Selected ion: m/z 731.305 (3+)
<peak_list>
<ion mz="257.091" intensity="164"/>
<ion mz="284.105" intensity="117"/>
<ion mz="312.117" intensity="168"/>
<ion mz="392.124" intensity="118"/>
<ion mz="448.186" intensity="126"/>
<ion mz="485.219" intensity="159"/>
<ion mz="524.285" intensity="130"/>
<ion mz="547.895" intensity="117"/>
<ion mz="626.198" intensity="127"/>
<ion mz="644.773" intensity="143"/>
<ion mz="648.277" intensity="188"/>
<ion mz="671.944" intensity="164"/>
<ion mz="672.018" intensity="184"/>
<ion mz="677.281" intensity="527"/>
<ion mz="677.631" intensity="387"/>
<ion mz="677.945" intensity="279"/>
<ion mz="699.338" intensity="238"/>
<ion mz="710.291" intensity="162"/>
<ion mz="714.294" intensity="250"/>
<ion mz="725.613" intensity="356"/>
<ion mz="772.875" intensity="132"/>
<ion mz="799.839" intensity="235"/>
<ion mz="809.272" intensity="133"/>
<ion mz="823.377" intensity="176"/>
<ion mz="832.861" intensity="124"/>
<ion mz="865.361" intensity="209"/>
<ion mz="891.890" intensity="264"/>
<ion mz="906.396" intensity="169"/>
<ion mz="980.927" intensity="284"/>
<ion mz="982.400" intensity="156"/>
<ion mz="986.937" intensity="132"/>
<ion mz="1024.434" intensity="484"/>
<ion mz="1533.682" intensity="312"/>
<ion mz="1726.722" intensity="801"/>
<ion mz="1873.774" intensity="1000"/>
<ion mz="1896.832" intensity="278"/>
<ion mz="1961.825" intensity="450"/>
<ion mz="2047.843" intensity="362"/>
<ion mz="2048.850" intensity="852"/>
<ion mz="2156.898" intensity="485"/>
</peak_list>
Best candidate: GSSSFEC[Carbamidomethyl]THYSSYLEYM[Oxidation]K, probable
Modified residues: carbamidomethylation on C7 and oxidation on M17
Chemical formula: C95H134N22O34S2
Monoisotopic mass: 2190.8874 Da
From protein: Catechol O-methyltransferase (Comt, O88587)
Position in protein: 228-245
Organism: Mus musculus
Ion assignments:
448.186	b5-18
699.338	y5
980.927	y15^2+
1024.434	y16^2+
1533.682	y12-64
1726.722	y13
1873.774	y14
2047.843	y16
2048.850	y16 isotope

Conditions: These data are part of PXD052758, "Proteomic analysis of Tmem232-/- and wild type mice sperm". Sample source (organism): Mus musculus. The sample: material: sperm from caudal epididymis; time: 8 weeks old; multiplexed genotypes: Tmem232 knockout and wild type. Proteolytic enzyme: trypsin. Source instrument: timsTOF Pro. Peaks come from MaxQuant's processed lists, in which most multiply charged fragments are given as 1+.